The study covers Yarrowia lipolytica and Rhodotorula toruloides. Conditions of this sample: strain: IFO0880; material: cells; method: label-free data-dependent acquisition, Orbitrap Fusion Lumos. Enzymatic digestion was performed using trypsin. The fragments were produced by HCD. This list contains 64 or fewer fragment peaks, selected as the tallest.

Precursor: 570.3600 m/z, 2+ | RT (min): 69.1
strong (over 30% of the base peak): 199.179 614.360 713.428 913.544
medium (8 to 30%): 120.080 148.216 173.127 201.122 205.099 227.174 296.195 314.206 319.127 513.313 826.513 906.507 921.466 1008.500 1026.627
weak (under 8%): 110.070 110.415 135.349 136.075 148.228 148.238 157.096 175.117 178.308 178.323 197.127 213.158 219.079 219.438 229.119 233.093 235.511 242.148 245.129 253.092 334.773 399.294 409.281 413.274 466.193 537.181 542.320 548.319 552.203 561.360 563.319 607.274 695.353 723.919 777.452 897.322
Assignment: ILSLVTPQLR
ID confidence: 99%
Could also be: none
Molecular formula: C52H94N14O14
Bonds covered: 7 of 9
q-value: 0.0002
Peptide ends: one end was not made by the enzyme
Residues the ladder does not order: P7-L9
Fragment ions:
| m/z | ion |
|---|---|
| 175.117 | y1 |
| 513.313 | y4 |
| 614.360 | y5 |
| 713.428 | y6 |
| 826.513 | y7 |
| 913.544 | y8 |
| 1026.627 | y9 |
| 227.174 | b2 |
| 314.206 | b3 |
| 296.195 | b3-H2O |
| 409.281 | b4-H2O |
| 199.179 | a2 |
| 173.127 | internal-LS-CO |
| 201.122 | internal-LS |
| 213.158 | internal-LV |
| 242.148 | internal-QL |
| 413.274 | internal-LSLV |